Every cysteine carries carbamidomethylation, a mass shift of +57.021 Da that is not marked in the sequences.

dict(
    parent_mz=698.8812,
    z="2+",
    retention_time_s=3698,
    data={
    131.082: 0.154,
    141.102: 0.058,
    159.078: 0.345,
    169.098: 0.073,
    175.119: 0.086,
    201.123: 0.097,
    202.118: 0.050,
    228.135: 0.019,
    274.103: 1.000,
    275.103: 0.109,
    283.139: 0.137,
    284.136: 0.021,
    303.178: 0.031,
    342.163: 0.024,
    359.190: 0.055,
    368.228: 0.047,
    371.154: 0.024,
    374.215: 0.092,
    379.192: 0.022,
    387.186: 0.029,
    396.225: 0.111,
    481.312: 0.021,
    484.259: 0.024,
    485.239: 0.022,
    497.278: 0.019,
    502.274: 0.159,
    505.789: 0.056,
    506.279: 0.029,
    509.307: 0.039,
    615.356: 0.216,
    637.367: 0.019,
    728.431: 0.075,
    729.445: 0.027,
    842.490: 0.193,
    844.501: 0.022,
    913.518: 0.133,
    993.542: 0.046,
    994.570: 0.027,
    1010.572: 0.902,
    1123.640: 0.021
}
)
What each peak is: 175.119 = y1+ | 303.178 = y2+ | 374.215 = y3+ | 502.274 = y4+ | 615.356 = y5+ | 728.431 = y6+ | 842.490 = y7+ | 913.518 = y8+ | 1010.572 = y9+ | 505.789 = y9++ | 1123.640 = y10+ | 159.078 = b2+ | 274.103 = b3+ | 387.186 = b4+ | 484.259 = y4-H2O+ | 485.239 = y4-NH3+ | 993.542 = y9-NH3+ | 497.278 = y9-NH3++ | 131.082 = a2+ | 359.190 = a4+ | 141.102 = internal PA-CO | 169.098 = internal PA | 228.135 = internal NL | 283.139 = internal PAN | 396.225 = internal LPAN | 509.307 = internal PANLI | 637.367 = internal PANLIQ
First choice: SADLPANLIQAQR
Certainty: 0.99
Other possibilities: none
Mods: none
Theoretical neutral mass: 1395.7470 Da
Share of listed intensity explained: 89%
Bond coverage: 11 of 12
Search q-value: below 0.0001
Protein's organism: Streptococcus pneumoniae
Measured neutral mass: 1395.748 Da

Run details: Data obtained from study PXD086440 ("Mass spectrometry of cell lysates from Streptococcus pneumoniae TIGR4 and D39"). Organisms in this study: Streptococcus pneumoniae TIGR4 and Streptococcus pneumoniae D39. Filtered lysates separated on Superdex 75 SEC; fractions 4-5 concentrated (10 kDa cutoff), run on 12% SDS-PAGE, Coomassie-stained bands excised and trypsin-digested; LC-MS/MS on Q Exactive HF. Conditions of this sample: strain: D39; genotype: wild type; material: cell lysate; extract: size-exclusion fractions 4-5, >10 kDa, SDS-PAGE band. The protease used was trypsin. Measured on Q Exactive HF.